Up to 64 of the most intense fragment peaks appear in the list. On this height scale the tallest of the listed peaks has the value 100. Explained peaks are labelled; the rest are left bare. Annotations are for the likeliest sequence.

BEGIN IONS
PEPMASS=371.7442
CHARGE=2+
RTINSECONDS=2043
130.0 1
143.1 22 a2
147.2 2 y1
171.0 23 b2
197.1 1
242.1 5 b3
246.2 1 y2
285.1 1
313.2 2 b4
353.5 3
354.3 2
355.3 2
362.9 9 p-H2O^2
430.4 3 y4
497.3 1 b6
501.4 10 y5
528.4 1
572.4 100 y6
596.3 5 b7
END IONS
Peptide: GIAAALVK
Match probability: 99%
Alternative assignments: nothing close
Calculated mass: 741.4749 Da | Error: -1.4 ppm | Explained intensity: 94% | Backbone bonds with an ion: 5 of 7 | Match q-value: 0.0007 | Observed mass: 741.474 Da

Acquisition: Organism of origin: Bacteroides thetaiotaomicron. The sample: strain: 3731. Enzymatic digestion was performed using trypsin. Setup: LTQ Orbitrap Classic, CID. Fragments were measured at unit resolution, so match them within 0.5 m/z.